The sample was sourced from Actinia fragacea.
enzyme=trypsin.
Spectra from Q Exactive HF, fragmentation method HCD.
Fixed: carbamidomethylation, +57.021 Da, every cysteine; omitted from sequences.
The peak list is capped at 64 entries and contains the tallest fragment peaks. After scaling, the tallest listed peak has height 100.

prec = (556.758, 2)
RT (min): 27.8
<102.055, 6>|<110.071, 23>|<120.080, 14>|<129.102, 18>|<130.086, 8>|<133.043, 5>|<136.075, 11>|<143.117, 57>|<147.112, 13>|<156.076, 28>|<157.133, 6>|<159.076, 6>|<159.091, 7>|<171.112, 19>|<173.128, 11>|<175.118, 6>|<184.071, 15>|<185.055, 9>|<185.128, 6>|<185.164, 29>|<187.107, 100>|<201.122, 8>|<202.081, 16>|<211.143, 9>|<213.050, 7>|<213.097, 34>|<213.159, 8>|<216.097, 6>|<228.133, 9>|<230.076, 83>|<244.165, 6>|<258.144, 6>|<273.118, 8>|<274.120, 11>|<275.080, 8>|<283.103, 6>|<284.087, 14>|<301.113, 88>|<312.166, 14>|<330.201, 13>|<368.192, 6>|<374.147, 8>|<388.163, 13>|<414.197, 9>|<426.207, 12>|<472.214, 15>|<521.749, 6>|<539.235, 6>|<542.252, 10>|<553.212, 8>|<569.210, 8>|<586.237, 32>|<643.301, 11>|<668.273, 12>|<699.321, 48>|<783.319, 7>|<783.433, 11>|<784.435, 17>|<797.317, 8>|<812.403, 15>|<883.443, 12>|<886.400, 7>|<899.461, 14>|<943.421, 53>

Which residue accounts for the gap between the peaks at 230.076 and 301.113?
Measured gap 71.037 versus residue mass 71.037: a match to alanine (A).

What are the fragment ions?
156.076,y1 +H
213.097,y2 +G
312.166,y3 +V
426.207,y4 +N
586.237,y5 +C
699.321,y6 +I
812.403,y7 +I
883.443,y8 +A
230.076,b2 +ND
301.113,b3 +A
414.197,b4 +I
569.210,y5-NH3
213.050,b2-NH3
283.103,b3-H2O
284.087,b3-NH3
202.081,a2
273.118,a3
157.133,internal AI-CO
185.128,internal AI
274.120,internal IC
275.080,internal CN
374.147,internal CNV
388.163,internal ICN
110.071,H immonium
133.043,C(cam) immonium

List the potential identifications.
NDAIICNVGH 0.99

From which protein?
Adenosylhomocysteinase (LOC116299112, A0A6P8I4X0, Actinia tenebrosa), residues 295 to 304.

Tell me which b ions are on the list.
b2, b3 and b4.

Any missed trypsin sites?
It has none.

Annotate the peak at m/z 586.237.
m/z 586.237 corresponds to y5, i.e. the last 5 residues (CNVGH), charge 1+.